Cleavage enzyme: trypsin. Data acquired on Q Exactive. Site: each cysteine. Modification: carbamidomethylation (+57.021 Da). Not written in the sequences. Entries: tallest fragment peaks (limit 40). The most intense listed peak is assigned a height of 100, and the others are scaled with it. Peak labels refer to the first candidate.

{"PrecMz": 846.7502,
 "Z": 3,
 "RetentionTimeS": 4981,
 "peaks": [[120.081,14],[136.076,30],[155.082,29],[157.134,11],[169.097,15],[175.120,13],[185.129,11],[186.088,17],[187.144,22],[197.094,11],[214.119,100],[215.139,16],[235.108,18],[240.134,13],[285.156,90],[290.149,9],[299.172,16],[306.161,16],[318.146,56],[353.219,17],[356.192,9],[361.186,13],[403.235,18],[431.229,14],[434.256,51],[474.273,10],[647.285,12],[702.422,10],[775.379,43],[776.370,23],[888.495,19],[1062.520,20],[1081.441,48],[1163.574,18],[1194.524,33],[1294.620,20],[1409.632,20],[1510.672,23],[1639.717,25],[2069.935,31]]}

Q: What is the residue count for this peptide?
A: 23 residues long.

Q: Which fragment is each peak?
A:
  434.256 y3
  775.379 y6
  1062.520 y9
  1163.574 y10
  1294.620 y11
  1409.632 y12
  1510.672 y13
  1639.717 y14
  2069.935 y18
  214.119 b2
  285.156 b3
  197.094 b2-NH3
  155.082 int PG
  157.134 int AI-CO
  169.097 int AP
  185.129 int AI
  186.088 int NA
  299.172 int NAI
  318.146 int PGY
  353.219 int AIAP
  431.229 int PGYI
  136.076 Imm-Y

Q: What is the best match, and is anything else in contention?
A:
#1 VNAIAPGYIETDMTSSLPEDMRK | high